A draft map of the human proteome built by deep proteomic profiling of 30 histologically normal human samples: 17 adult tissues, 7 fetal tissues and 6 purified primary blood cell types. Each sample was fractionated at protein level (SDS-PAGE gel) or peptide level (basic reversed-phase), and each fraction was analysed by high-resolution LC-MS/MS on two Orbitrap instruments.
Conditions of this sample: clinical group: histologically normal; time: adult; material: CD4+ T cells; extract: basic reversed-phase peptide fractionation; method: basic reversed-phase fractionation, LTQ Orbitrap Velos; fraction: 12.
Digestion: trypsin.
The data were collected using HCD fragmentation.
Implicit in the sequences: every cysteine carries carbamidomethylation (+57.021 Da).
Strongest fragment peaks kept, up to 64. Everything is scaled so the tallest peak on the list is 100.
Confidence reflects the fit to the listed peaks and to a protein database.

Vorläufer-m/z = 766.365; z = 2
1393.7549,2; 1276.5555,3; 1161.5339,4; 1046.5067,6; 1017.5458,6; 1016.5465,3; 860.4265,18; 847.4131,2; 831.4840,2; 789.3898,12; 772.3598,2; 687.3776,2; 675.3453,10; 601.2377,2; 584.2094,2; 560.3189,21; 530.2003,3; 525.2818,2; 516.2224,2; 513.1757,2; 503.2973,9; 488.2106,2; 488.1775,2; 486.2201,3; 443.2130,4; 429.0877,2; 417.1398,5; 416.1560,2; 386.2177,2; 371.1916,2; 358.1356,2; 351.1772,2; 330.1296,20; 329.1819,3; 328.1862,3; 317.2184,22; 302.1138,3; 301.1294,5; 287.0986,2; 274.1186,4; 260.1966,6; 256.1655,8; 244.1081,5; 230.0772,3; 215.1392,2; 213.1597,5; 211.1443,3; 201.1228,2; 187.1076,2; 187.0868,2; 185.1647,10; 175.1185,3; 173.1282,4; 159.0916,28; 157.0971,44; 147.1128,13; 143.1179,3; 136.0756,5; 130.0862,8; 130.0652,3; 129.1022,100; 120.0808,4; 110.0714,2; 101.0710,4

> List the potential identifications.
- [Carbamyl]-IVDDWANDGWGLK 0.99

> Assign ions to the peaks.
147.1128 = y1 +K | 260.1966 = y2 +L | 317.2184 = y3 +G | 503.2973 = y4 +W | 560.3189 = y5 +G | 675.3453 = y6 +D | 789.3898 = y7 +N | 860.4265 = y8 +A | 1046.5067 = y9 +W | 1161.5339 = y10 +D | 1276.5555 = y11 +D | 157.0971 = b1 +[Carbamyl]-I | 256.1655 = b2 +V | 371.1916 = b3 +D | 486.2201 = b4 +D | 130.0862 = y1-NH3 | 772.3598 = y7-NH3 | 129.1022 = a1 | 230.0772 = internal-ND | 244.1081 = internal-GW | 274.1186 = internal-DW-CO | 287.0986 = internal-NDG | 301.1294 = internal-GWG | 302.1138 = internal-DW | 330.1296 = internal-VDD | 358.1356 = internal-ANDG | 416.1560 = internal-DGWG | 417.1398 = internal-DDW | 488.1775 = internal-DDWA | 159.0916 = immonium W

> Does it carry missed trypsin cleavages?
No missed cleavages.